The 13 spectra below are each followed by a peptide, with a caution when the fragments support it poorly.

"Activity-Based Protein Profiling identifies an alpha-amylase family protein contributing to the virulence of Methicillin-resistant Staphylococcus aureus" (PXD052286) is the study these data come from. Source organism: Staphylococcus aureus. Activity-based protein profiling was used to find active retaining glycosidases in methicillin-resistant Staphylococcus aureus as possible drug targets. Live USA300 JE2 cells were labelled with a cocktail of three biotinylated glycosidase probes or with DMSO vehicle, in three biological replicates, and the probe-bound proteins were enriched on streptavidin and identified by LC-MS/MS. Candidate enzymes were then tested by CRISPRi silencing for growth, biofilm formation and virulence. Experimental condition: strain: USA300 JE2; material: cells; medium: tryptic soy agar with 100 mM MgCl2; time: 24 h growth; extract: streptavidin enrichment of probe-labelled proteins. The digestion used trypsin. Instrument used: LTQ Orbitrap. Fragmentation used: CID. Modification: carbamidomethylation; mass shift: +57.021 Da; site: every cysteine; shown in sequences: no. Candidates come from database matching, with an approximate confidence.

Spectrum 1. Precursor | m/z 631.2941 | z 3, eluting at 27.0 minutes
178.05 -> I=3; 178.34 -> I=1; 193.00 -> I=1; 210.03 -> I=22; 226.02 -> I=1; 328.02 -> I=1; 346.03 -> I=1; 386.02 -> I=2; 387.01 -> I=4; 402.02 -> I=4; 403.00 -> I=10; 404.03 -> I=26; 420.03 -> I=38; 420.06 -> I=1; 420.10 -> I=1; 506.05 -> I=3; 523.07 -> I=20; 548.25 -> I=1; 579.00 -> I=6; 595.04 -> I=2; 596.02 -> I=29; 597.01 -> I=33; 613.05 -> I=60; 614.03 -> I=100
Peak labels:
548.25  y5
Candidate sequences:
#1 VSEGDHVVCTFIPSCGK | tentative

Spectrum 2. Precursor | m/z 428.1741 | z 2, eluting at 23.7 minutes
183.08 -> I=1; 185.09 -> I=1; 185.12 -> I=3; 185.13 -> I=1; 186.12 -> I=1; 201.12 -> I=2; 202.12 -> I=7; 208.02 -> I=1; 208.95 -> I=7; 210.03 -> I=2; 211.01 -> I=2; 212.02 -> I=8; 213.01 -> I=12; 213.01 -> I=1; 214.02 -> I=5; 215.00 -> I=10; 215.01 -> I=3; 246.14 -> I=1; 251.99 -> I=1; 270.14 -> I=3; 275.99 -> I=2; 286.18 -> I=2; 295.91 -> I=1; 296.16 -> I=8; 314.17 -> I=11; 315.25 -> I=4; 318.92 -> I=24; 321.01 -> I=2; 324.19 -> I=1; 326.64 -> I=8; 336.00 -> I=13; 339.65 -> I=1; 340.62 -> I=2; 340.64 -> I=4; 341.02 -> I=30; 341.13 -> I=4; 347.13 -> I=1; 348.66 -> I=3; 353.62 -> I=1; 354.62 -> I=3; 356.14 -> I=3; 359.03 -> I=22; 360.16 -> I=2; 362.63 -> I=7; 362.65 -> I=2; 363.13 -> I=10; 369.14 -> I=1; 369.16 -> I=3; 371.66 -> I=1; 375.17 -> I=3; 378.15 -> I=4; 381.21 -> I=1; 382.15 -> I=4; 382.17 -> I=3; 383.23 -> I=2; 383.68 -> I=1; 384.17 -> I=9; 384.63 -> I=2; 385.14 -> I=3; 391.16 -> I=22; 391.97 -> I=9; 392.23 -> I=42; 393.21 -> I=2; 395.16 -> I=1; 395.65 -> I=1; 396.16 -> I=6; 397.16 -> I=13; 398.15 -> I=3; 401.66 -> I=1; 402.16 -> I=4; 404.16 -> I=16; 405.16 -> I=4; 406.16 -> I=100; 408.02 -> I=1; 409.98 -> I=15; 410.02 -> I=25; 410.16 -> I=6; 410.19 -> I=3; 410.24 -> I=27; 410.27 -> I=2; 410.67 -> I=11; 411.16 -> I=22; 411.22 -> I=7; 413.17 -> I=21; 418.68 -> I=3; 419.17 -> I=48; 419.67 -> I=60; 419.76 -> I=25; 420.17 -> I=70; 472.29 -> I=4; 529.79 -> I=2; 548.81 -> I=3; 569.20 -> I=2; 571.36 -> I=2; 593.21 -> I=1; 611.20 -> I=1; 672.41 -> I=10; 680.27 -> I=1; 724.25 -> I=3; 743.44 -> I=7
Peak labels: none
Candidate sequences: unassigned

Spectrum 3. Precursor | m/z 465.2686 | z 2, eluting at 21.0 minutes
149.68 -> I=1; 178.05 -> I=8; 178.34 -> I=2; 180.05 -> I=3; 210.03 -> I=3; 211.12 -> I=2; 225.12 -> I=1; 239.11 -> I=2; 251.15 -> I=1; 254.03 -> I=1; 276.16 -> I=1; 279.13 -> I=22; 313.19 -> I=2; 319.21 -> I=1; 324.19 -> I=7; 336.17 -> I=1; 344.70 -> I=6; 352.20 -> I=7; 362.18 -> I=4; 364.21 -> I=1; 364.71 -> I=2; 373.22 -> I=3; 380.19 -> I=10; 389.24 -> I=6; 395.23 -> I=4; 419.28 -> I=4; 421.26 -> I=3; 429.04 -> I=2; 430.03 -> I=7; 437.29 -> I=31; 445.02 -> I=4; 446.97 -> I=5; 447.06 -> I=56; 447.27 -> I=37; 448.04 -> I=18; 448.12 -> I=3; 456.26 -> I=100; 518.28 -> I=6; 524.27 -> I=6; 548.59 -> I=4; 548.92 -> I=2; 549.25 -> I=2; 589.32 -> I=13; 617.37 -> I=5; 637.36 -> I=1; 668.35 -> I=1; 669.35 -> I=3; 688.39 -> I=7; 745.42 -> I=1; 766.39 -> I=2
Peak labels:
276.16  y2
389.24  y3
518.28  y4
589.32  y5
688.39  y6
344.70  y6++
225.12  b2-NH3
324.19  b3-NH3
395.23  b4-NH3
524.27  b5-NH3
637.36  b6-NH3
766.39  b7-NH3
456.26  precursor-H2O++
Candidate sequences:
#1 QIVAELEK | good
Precursor mass error: -0.3 ppm
Cleavages seen: 5 of 7

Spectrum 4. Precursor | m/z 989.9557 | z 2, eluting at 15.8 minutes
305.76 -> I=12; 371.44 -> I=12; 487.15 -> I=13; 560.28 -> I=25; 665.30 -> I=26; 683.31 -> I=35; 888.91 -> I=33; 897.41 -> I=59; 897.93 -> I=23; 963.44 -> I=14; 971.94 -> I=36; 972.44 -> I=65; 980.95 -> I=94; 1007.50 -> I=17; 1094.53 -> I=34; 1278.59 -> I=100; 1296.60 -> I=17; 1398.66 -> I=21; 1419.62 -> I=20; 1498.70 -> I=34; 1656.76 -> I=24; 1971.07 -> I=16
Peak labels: none
Candidate sequences: not identified

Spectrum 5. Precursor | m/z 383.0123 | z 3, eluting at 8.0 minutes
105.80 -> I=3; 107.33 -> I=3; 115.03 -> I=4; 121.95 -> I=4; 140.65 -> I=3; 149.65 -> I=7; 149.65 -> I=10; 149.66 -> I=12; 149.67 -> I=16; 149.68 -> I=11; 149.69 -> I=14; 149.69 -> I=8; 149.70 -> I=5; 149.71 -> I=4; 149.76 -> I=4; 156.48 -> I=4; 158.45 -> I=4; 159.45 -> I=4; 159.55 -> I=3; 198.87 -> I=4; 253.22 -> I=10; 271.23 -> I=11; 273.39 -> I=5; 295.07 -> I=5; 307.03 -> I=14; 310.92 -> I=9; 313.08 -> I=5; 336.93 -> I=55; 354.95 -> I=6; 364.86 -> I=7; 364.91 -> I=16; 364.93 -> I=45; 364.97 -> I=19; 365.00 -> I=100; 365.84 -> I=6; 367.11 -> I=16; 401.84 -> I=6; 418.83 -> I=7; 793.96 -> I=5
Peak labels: none
Candidate sequences: none found

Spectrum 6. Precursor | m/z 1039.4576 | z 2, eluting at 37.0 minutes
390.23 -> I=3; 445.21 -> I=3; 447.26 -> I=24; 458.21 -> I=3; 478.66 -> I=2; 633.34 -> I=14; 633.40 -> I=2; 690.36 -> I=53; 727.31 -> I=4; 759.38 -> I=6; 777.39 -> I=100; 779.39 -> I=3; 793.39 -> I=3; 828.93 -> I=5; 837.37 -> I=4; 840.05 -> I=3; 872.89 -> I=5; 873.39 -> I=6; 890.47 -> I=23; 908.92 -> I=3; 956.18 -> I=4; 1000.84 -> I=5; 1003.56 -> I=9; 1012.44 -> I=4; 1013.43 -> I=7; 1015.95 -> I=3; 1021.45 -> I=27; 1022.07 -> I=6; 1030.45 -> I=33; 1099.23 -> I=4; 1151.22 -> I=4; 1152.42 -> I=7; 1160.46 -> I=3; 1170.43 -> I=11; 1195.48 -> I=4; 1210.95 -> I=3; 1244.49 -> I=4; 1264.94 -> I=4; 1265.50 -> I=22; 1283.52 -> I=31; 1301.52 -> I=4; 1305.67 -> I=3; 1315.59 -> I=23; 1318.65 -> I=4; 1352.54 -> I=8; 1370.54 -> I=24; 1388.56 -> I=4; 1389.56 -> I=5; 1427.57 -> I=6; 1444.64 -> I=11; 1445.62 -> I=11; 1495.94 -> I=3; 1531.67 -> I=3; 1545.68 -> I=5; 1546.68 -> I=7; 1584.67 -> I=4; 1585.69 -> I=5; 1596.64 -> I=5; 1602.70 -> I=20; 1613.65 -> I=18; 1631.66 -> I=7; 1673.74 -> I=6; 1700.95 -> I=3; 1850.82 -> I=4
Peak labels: none
Candidate sequences: no confident match

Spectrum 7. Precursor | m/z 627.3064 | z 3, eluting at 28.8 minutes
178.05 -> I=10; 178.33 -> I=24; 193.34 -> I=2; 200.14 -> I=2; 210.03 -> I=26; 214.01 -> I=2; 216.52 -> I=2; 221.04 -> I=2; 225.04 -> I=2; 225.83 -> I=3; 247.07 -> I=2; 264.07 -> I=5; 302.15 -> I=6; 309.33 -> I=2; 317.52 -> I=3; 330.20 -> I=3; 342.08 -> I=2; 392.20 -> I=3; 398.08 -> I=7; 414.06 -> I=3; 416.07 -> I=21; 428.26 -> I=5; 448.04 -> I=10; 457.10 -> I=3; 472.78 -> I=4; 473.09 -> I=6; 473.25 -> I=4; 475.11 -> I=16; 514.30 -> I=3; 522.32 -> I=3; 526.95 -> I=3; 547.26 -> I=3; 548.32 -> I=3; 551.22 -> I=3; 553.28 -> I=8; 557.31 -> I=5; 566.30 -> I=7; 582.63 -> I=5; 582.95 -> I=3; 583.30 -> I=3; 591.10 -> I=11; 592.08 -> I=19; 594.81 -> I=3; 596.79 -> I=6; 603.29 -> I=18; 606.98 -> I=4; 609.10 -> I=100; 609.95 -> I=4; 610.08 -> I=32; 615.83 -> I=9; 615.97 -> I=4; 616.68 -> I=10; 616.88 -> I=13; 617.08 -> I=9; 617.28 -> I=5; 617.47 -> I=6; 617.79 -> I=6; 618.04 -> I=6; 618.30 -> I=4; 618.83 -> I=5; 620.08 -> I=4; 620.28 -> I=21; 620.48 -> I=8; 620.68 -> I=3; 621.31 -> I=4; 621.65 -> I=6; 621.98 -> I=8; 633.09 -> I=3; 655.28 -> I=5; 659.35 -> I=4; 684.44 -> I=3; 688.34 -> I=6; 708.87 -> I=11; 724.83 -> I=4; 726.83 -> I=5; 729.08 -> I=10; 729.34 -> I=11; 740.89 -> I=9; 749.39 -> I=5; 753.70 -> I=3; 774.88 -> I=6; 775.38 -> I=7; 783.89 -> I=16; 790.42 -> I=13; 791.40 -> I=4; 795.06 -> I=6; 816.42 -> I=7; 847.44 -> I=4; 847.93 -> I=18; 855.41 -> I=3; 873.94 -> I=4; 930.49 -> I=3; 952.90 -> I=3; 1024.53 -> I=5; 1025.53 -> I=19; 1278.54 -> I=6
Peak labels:
428.26  y4
557.31  y5
688.34  y6
547.26  b9++
596.79  b10++
726.83  b12++
Candidate sequences:
#1 MKNEYNVDVVMEPVGR | speculative

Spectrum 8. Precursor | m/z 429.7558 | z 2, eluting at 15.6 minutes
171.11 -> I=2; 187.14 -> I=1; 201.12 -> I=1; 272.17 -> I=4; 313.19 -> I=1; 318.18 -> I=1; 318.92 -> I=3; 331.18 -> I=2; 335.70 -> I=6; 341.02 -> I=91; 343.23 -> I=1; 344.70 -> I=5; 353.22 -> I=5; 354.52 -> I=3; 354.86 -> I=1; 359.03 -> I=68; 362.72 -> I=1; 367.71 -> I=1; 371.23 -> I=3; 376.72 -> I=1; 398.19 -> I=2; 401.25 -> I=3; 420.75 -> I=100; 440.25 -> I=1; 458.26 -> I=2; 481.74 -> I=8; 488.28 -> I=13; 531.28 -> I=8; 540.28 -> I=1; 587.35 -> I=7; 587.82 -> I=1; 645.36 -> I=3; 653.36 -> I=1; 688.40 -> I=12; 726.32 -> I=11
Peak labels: none
Candidate sequences: unidentified

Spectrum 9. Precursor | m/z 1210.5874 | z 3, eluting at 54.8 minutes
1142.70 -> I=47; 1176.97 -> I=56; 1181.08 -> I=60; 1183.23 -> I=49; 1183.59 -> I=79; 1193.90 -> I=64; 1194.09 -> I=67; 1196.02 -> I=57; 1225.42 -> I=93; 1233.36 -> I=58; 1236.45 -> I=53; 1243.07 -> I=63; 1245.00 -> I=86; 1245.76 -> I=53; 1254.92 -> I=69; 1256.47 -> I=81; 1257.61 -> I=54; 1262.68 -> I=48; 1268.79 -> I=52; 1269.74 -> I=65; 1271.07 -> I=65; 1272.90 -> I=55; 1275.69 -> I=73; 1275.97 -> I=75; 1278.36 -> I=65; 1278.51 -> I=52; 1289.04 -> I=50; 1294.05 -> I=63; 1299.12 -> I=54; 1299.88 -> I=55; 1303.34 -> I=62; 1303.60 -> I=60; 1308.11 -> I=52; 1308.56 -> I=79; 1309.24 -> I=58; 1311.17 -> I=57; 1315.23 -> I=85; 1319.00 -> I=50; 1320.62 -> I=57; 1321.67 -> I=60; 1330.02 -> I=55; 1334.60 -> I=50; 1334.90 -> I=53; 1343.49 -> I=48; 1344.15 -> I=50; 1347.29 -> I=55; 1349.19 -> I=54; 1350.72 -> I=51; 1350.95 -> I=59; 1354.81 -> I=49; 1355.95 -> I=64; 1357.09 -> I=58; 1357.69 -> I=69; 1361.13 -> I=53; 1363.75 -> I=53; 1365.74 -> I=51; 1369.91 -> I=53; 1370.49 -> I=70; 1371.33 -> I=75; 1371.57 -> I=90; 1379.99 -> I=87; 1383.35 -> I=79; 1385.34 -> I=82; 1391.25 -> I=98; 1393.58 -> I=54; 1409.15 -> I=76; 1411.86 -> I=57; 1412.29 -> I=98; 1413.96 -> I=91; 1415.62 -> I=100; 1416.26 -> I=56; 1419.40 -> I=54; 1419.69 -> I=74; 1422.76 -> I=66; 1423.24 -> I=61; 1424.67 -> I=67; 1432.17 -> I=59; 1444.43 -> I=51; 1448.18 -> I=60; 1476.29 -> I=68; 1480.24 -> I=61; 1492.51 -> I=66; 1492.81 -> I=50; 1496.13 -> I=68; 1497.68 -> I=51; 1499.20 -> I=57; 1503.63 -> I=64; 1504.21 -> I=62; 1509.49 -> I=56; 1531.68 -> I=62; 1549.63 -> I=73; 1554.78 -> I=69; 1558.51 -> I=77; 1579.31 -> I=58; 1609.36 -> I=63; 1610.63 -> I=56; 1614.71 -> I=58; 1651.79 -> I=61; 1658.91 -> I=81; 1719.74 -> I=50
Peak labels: none
Candidate sequences: none found

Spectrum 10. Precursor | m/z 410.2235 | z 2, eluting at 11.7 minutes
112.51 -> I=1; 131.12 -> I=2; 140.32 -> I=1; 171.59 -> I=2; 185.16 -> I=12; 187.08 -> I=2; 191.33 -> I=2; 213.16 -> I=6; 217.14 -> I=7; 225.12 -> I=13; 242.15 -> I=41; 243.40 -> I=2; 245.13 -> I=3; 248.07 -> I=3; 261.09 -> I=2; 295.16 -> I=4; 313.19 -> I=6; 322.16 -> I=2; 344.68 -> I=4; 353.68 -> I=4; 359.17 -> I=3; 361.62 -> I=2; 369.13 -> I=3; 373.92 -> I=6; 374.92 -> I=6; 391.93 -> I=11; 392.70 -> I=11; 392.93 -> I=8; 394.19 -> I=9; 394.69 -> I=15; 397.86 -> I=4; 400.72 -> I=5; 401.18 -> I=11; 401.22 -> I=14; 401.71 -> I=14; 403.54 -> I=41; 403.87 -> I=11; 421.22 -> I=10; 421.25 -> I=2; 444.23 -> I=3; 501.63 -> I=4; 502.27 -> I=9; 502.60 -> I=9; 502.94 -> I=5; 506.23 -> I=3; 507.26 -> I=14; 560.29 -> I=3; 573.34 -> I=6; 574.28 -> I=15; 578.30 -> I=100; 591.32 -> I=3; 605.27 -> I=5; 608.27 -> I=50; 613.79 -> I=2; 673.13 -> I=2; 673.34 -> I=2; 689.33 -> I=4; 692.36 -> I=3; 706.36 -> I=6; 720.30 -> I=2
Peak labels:
507.26  y4
578.30  y5
706.36  y6
353.68  y6++
242.15  b2
313.19  b3
673.34  b6
560.29  y5-H2O
689.33  y6-NH3
344.68  y6-H2O++
225.12  b2-NH3
401.22  precursor-H2O++
401.71  precursor-NH3++
Candidate sequences:
#1 LQATMQK | tentative

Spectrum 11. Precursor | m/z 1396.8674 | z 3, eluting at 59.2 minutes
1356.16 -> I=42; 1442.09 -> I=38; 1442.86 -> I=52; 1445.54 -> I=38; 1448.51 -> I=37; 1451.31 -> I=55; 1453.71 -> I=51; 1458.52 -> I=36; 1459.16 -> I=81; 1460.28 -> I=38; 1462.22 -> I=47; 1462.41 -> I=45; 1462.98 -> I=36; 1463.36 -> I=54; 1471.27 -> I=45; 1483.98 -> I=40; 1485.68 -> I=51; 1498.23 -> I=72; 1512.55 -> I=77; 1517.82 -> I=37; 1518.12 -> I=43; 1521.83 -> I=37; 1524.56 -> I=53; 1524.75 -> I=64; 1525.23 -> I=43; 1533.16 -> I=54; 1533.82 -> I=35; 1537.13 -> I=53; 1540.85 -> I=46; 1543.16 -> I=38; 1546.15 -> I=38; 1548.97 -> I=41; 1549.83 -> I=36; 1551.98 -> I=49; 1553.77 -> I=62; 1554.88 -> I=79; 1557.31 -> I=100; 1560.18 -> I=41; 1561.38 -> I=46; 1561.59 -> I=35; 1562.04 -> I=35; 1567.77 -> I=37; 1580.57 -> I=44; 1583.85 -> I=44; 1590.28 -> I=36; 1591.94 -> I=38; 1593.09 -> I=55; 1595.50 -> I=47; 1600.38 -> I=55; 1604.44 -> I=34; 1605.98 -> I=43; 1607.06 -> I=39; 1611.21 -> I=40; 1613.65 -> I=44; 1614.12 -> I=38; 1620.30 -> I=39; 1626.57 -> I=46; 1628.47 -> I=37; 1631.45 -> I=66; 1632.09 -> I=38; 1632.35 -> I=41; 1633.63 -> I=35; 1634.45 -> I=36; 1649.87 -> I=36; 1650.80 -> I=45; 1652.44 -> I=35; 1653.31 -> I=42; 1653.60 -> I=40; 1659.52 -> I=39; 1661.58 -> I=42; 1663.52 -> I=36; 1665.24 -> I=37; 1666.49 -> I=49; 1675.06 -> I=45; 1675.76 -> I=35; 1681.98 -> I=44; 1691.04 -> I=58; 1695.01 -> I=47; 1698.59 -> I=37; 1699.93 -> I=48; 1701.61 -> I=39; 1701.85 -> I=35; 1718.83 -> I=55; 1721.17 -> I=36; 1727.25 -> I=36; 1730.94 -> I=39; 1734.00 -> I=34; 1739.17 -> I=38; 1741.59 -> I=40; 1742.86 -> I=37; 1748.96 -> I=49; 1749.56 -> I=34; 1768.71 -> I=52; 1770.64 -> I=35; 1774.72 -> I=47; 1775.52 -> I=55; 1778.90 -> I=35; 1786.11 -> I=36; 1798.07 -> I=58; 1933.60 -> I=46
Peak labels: none
Candidate sequences: unassigned

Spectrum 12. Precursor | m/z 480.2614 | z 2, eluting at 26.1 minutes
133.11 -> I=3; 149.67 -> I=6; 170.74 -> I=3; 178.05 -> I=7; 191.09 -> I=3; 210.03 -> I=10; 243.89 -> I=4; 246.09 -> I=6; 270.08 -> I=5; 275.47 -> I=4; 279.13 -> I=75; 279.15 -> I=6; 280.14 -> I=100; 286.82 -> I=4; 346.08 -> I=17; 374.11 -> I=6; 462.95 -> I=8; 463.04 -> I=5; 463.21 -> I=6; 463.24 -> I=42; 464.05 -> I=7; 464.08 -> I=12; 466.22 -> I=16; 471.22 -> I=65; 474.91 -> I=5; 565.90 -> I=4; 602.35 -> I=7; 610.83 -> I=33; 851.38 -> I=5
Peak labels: none
Candidate sequences: no peptide assigned

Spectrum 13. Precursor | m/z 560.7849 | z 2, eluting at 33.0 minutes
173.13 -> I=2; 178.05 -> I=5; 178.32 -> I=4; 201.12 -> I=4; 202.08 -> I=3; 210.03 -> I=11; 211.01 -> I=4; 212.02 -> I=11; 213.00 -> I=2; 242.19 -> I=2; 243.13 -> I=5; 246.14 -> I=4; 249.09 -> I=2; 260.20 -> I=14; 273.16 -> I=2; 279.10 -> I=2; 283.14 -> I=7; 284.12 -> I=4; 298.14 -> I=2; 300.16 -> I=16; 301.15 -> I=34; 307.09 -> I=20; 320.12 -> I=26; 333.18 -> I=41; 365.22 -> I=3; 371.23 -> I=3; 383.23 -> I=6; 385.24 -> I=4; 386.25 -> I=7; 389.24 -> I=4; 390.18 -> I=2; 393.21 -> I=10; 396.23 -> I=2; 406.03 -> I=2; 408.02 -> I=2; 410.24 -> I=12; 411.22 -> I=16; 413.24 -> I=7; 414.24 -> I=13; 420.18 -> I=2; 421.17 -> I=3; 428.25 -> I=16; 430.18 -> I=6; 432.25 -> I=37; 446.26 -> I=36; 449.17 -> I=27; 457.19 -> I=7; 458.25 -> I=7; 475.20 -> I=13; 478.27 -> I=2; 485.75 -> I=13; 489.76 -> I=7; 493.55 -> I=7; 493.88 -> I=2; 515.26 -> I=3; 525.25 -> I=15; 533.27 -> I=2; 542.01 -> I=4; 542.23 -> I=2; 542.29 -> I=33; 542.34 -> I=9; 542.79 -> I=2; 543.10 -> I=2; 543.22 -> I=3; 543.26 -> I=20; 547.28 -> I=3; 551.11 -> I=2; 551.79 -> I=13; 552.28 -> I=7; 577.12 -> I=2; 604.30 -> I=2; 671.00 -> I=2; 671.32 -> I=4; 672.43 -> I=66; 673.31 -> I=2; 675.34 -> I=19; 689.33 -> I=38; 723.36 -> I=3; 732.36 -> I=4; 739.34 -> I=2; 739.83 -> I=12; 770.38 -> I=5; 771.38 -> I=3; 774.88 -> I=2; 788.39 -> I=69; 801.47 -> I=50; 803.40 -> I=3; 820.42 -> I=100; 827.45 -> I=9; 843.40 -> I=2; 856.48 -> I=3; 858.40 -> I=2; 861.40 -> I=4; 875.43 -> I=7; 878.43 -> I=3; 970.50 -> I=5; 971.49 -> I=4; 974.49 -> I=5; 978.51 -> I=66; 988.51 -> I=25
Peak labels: none
Candidate sequences: unknown